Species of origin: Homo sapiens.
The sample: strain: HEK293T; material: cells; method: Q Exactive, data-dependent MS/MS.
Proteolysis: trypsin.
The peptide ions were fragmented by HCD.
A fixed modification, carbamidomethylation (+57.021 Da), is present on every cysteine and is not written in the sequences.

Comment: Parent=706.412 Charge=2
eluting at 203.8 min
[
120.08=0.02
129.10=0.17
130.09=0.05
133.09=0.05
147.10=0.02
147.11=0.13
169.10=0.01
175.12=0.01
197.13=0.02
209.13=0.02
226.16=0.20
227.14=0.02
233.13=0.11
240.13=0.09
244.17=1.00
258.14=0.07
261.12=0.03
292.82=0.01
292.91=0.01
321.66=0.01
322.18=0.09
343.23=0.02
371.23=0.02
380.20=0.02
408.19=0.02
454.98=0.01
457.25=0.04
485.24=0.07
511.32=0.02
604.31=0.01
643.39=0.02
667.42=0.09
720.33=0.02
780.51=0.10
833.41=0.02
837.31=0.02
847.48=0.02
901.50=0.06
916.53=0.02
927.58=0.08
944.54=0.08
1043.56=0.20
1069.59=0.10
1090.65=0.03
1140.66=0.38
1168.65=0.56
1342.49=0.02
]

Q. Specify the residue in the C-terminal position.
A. Lysine [K].

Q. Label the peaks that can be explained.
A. Imm-F = 120.08, y1-H2O = 129.10, y1-NH3 = 130.09, y1 = 147.11, int. PA = 169.10, a2 = 197.13, y2-H2O = 226.16, y2-NH3 = 227.14, int. PY-CO = 233.13, y2 = 244.17, int. PY = 261.12, b3 = 322.18, y3 = 343.23, int. PYF = 408.19, b4 = 485.24, y5 = 511.32, y6 = 667.42, y7 = 780.51, b7 = 901.50, y8 = 927.58, b9 = 1069.59, y9 = 1090.65, a10 = 1140.66, b10 = 1168.65

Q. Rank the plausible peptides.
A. (pyro)-QLPYFIRPAVPK
Confidence: near certain

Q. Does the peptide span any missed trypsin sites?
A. There are none.